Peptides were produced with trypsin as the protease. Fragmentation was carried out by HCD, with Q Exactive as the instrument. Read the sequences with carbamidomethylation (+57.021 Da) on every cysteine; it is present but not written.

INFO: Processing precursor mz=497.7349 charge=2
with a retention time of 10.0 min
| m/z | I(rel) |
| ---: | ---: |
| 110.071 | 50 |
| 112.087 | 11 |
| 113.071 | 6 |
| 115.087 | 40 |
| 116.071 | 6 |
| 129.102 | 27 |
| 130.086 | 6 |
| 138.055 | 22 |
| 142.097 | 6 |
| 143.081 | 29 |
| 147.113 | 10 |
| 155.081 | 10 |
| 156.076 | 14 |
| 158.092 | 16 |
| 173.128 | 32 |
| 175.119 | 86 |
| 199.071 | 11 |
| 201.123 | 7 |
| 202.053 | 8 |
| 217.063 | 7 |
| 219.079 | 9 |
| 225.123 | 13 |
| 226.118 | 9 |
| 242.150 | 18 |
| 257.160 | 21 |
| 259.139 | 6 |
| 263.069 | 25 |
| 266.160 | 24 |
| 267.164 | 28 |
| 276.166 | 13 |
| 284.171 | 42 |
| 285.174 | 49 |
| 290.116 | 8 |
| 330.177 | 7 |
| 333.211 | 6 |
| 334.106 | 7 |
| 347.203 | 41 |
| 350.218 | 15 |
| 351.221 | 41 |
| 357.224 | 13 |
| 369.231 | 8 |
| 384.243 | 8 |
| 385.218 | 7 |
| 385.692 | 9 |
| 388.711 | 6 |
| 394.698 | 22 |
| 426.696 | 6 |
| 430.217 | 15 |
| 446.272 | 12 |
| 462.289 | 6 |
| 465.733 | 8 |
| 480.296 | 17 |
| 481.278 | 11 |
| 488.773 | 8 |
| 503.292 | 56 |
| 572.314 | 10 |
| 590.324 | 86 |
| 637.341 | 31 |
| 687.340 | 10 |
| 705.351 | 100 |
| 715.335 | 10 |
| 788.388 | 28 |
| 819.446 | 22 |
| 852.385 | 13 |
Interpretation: AAM[+15.9949]DSGVATR
Match confidence: almost certain, 99%
Monoisotopic mass: 993.4549 Da; Explained intensity: 50%; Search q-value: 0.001
Identified fragments: 112.087 Imm-R-NH3 | 115.087 a2 | 143.081 b2 | 158.092 y1-NH3 | 175.119 y1 | 219.079 internal AM[+15.9949] | 226.118 b3-CH4SO | 259.139 y2-NH3 | 263.069 internal M[+15.9949]D | 276.166 y2 | 290.116 b3 | 330.177 y3-NH3 | 334.106 internal AM[+15.9949]D | 347.203 y3 | 394.698 y8-CH4SO++ | 426.696 y8++ | 446.272 y4 | 465.733 parent-CH4SO++ | 503.292 y5 | 572.314 y6-H2O | 590.324 y6 | 687.340 y7-H2O | 705.351 y7 | 788.388 y8-CH4SO | 852.385 y8